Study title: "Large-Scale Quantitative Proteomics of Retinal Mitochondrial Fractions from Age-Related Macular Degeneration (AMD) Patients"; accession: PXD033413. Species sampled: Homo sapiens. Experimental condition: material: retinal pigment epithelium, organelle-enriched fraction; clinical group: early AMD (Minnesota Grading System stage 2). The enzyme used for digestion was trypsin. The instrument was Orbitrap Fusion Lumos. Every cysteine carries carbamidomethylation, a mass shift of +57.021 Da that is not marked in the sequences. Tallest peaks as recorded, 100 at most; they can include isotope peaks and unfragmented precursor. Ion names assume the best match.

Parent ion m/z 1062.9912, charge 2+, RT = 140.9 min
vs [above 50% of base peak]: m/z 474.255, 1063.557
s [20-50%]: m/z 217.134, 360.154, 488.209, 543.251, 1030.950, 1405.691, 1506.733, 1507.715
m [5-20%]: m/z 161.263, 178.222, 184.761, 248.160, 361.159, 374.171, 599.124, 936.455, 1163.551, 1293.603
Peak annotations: 248.160 y2, 474.255 y4, 1163.551 y10, 1405.691 y12, 1506.733 y13, 360.154 b3, 488.209 b4, 217.134 a2, 374.171 internal-FPE
Proposed sequence: PFDQMTIEDLNEAFPETK
Confidence: probable
PTMs: none | Molecular formula: C94H141N21O33S | Mass error: -2.0 ppm | Backbone bonds with an ion: 7 of 17 | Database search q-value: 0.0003 | Organism: Homo sapiens | Measured neutral mass: 2123.968 Da | Peptide ends: one end was not made by the enzyme | Residues whose order the peaks leave open: P1-D3, I7-E8, D9-F14, P15-E16, T17-K18